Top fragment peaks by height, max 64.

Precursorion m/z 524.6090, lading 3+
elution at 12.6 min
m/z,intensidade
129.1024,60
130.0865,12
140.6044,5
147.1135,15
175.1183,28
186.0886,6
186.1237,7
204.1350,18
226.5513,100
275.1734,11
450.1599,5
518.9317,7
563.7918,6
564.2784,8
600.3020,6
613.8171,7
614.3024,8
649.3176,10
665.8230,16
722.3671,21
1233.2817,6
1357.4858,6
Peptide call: KLDNGRGAEDAVAAGK (highly likely, 90%)
Theoretical neutral mass: 1570.8063 Da | Mass error: -0.7 ppm | Explained intensity: 49% | Bonds covered: 7 of 15 | Order not shown by the fragments: D3-A11
Interpreted peaks: 129.1024 is y1-H2O; 722.3671 is y15 2+; 204.1350 is y2; 665.8230 is y14 2+; 147.1135 is y1; 130.0865 is y1-NH3; 275.1734 is y3; 564.2784 is b11 2+; 518.9317 is p-NH3 3+; 186.1237 is y2-H2O; 613.8171 is b12 2+

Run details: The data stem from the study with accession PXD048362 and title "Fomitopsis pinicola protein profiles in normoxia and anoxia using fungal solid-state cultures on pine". The sample was obtained from Fomitopsis pinicola. Protein digestion was performed with trypsin. Spectra were acquired on Orbitrap Exploris 480.